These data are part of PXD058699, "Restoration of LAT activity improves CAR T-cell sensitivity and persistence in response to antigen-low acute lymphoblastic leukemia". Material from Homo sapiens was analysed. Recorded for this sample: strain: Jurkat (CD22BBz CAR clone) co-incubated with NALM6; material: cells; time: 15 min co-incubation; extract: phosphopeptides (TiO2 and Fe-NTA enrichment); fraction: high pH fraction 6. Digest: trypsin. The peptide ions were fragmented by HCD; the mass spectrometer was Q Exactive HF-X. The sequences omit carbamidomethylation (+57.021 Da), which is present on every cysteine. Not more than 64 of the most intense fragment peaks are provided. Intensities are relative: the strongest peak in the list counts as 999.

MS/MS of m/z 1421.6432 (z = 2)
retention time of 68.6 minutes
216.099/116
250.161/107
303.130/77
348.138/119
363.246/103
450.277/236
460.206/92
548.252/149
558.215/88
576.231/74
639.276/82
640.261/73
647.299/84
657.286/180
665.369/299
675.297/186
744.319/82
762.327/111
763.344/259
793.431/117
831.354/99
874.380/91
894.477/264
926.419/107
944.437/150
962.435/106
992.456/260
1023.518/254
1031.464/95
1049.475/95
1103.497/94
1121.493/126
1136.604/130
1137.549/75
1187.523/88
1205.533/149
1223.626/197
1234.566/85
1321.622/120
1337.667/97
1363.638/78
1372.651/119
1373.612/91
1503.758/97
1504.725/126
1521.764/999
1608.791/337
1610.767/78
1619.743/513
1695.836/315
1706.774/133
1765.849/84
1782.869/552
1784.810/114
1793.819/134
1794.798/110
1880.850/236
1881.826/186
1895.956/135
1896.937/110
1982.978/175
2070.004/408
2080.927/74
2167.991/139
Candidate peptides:
* SQSSEGVSSLSSSPSNSLETQSQSLS(ph)R(+6): confident, 99%
Modifications: phosphorylation on S26 and a heavy SILAC label on R27
Elemental formula: C102[13C]6H183N34O53P
Theoretical neutral mass: 2841.2609 Da
Explained intensity: 85%
Backbone bonds with an ion: 16 of 26
Precursor neutral mass: 2841.272 Da
Order not fixed by the main ion series: S1-Q2, S4-G6, S9-L10, P14-N16, T20-Q21, S22-Q23, S24-L25, S26-R27
Assignments: 1521.764 is y14-H3PO4, 1782.869 is y17-H3PO4, 1619.743 is y14, 2070.004 is y20-H3PO4, 1608.791 is y15-H3PO4, 1695.836 is y16-H3PO4, 665.369 is y6-H3PO4, 894.477 is y8-H3PO4, 992.456 is y8, 763.344 is y6, 1023.518 is y9-H3PO4, 450.277 is y4-H3PO4, 1880.850 is y17, 1223.626 is y11-H3PO4, 675.297 is b7, 657.286 is b7-H2O, 1982.978 is y19-H3PO4, 944.437 is b10-H2O, 548.252 is y4, 1205.533 is b13-H2O, 2167.991 is y20, 1895.956 is y18-H3PO4, 1793.819 is y16, 1706.774 is y15, 1136.604 is y10-H3PO4, 1121.493 is y9, 1321.622 is y11, 348.138 is y2, 1372.651 is precursor-H3PO4(2+), 793.431 is y7-H3PO4, 216.099 is b2, 762.327 is b8, 250.161 is y2-H3PO4, 962.435 is b10, 363.246 is y3-H3PO4, 831.354 is b9-H2O, 1337.667 is y12-H3PO4, 1049.475 is b11, 1031.464 is b11-H2O, 1103.497 is y9-H2O, 874.380 is y7-NH3, 558.215 is b6-H2O, 1234.566 is y10, 647.299 is a7, 744.319 is b8-H2O, 303.130 is b3, 2080.927 is y19, 576.231 is b6